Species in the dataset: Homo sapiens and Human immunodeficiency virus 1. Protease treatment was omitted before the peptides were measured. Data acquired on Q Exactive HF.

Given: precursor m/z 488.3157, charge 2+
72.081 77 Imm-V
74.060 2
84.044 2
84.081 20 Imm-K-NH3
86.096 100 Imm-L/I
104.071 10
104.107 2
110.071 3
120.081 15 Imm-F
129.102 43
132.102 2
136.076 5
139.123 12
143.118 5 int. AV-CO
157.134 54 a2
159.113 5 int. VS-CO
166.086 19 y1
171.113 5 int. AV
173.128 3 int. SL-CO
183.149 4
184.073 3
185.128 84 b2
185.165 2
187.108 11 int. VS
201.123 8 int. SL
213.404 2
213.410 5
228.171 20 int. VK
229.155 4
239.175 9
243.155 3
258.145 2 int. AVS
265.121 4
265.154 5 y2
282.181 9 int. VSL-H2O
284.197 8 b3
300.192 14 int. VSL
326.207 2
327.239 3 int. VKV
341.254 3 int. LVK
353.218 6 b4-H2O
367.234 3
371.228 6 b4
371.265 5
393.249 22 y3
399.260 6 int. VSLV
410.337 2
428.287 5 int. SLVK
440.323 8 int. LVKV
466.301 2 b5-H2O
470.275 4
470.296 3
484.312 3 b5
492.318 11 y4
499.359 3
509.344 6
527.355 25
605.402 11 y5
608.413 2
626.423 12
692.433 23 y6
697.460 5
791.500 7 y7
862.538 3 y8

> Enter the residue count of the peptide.
The peptide is 9 residues long.

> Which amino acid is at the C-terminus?
F, phenylalanine.

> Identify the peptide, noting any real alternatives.
LAVSLVKVF
Reliability: confident